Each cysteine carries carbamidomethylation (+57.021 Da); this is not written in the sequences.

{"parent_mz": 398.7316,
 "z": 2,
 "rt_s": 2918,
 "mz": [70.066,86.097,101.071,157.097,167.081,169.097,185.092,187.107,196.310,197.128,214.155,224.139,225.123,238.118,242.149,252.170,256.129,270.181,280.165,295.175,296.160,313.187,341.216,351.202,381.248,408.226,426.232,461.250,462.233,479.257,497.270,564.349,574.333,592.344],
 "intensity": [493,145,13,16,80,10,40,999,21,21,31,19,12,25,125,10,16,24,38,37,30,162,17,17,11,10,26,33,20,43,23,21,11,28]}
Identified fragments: imm P 70.066, imm L/I 86.097, a1 101.071, internal PS-CO 157.097, internal PS-H2O 167.081, y2-H2O 169.097, internal PS 185.092, y2 187.107, a2 214.155, b2-H2O 224.139, b2-NH3 225.123, internal APS-H2O 238.118, b2 242.149, internal APS 256.129, b3-H2O 295.175, b3-NH3 296.160, b3 313.187, b5-H2O 479.257, b5 497.270, b6-H2O 592.344
Proposed peptide: QLAPSIPA
Est. probability: 0.99
Modified residues: none | Chemical formula: C36H61N9O11 | Calculated monoisotopic mass: 795.4491 Da | Precursor error: -0.5 ppm | Intensity explained: 89% | Cleavages seen: 4 of 7 | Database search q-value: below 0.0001 | Order not shown by the fragments: Q1-L2, P4-S5, P7-A8

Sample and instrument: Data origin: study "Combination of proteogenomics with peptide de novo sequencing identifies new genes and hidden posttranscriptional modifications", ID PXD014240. Organism(s): Sordaria macrospora. Conditions of this sample: strain: R19027 (wild type); genotype: wild type; genome: PRJNA391581; material: mycelium; time: 7 days; medium: BMM liquid medium; method: trypsin digestion, pH 8. Protease: trypsin.